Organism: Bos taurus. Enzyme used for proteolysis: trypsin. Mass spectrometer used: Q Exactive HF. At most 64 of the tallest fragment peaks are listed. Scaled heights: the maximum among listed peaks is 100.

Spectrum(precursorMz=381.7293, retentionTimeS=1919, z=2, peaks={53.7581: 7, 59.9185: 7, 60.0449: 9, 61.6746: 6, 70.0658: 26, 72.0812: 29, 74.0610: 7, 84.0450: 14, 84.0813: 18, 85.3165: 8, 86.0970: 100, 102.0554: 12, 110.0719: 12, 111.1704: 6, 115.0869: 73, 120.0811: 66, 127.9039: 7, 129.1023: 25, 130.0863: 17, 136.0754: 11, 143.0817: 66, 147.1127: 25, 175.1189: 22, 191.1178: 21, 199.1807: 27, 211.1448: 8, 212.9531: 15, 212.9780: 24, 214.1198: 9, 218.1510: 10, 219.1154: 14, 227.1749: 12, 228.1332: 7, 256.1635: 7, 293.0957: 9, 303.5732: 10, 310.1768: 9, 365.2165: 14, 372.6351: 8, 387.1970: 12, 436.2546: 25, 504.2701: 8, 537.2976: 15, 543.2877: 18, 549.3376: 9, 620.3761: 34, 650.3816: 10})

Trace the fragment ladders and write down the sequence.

Precursor m/z = 381.7293, charge = 2+, neutral mass = 761.444 Da.

The y ions, taken from the C-terminus, build up from water plus a proton (19.018):
y1 147.1127: +128.0949 = K
y2 218.1510: +71.0383 = A
y3 365.2165: +147.0655 = F
y4 436.2546: +71.0381 = A
y5 549.3376: +113.0830 = L/I
y6 620.3761: +71.0385 = A
Last y ion to MH+: 142.08 = a gap consistent with A + A

b series, reading in from the N-terminus, initial value a proton (1.007):
b2 143.0817: +142.0744 = a gap consistent with A + A
b3 214.1198: +71.0381 = A

That gives <gap 142.0744>ALAFAK; these steps do not settle the rest. Read L as L or I.

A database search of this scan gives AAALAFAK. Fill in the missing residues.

AA accounts for the 142.0744 gap (calc. 142.074).
Calculated mass 761.444 Da; observed 761.444 Da.

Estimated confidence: 99%
Annotated peaks:
mz,ion
86.0970,L/I immonium
115.0869,a2
120.0811,F immonium
143.0817,b2
620.3761,y6
436.2546,y4
147.1127,y1
129.1023,y1-H2O
84.0813,K-NH3 immonium
130.0863,y1-NH3
365.2165,y3
218.1510,y2
214.1198,b3
549.3376,y5
256.1635,internal-AAL